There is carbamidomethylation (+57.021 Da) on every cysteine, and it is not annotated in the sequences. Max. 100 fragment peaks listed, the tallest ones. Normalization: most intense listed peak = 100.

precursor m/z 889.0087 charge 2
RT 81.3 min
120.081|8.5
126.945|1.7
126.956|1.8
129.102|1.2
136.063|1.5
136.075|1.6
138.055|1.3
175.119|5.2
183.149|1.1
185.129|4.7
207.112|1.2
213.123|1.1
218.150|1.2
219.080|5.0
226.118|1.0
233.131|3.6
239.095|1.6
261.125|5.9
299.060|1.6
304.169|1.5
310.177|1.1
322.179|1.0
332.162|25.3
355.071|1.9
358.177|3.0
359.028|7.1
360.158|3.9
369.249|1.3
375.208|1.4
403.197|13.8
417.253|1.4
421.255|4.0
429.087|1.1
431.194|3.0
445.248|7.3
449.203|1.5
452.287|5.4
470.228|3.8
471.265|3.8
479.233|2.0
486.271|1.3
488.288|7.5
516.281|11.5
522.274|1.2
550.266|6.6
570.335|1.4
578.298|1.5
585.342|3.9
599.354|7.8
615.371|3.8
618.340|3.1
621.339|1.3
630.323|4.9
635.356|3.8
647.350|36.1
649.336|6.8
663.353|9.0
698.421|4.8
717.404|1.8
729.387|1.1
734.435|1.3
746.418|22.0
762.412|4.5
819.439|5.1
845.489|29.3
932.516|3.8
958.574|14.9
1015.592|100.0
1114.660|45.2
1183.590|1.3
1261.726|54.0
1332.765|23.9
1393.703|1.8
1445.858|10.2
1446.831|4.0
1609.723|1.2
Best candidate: IAM(ox)LAFVGLVVPEFVR
Match probability: 0.99
PTMs: oxidation on M3
Molecular formula: C85H137N19O20S
Backbone bonds with an ion: 12 of 15
Measured neutral mass: 1776.003 Da
Residues whose order the peaks leave open: I1-A2, P12-E13, F14-V15
What each peak is:
imm. F: 120.081
y1: 175.119
b2: 185.129
AM(ox) internal: 219.080
M(ox)L-CO internal: 233.131
M(ox)L internal: 261.125
a3: 304.169
b3: 332.162
VGLV internal: 369.249
AM(ox)LA internal: 403.197
a4: 417.253
y3: 421.255
b4: 445.248
b5-CH4SO: 452.287
M(ox)LAF internal: 479.233
a5: 488.288
b5: 516.281
b6-CH4SO: 599.354
y5-NH3: 630.323
a6: 635.356
y5: 647.350
b6: 663.353
b7-CH4SO: 698.421
y6-NH3: 729.387
y6: 746.418
b7: 762.412
b8: 819.439
y7: 845.489
b9: 932.516
y8: 958.574
y9: 1015.592
y10: 1114.660
y11: 1261.726
y12: 1332.765
y13: 1445.858

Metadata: The sample was digested using trypsin. Peptides were fragmented with HCD.